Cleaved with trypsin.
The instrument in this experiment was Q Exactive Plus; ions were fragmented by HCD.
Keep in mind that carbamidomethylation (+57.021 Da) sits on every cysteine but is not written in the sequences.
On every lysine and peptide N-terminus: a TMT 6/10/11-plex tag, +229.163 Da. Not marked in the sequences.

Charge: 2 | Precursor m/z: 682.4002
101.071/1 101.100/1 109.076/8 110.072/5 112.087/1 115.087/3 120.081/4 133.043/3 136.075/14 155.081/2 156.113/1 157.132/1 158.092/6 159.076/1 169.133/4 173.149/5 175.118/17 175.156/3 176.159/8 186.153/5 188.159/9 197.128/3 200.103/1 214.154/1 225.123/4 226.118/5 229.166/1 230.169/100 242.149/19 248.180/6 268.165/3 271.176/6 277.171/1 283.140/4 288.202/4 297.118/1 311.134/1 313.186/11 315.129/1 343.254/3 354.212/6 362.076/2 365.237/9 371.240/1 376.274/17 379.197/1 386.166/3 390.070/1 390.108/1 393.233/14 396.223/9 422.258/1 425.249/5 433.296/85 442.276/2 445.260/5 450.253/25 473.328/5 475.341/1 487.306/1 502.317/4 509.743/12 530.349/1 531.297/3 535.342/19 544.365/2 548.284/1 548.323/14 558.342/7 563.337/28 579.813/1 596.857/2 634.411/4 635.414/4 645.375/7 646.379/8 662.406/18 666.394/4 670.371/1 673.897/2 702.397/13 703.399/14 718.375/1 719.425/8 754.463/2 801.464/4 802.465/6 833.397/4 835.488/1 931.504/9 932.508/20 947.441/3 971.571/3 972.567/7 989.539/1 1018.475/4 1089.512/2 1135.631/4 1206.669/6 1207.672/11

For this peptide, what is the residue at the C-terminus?
Lysine (K).

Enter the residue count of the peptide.
Its length is 9 residues.

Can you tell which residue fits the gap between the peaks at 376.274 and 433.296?
The difference is 57.022, which corresponds to glycine (G), residue mass 57.021.

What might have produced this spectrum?
YGLVGPN(deam)GK (confidence 99%)

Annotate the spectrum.
230.169: intact tag
433.296: y2
563.337: b3
450.253: b2
535.342: a3
662.406: b4
376.274: y1
393.233: b1
548.323: y3
136.075: imm(Y)
702.397: y5
365.237: a1
931.504: b7
719.425: b5
645.375: y4
801.464: y6
634.411: a4
971.571: y8
531.297: y3-NH3
422.258: a2

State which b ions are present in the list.
b1, b2, b3, b4, b5 and b7.

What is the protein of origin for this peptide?
ATP-binding cassette sub-family F member 1 (Abcf1, Q6P542), residues 324 to 332.

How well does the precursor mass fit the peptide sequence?
theoretical_mz=682.4029; error=-4.0 ppm.

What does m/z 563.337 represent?
m/z 563.337 is identified as b3, representing the first 3 residues (YGL), charge 1+.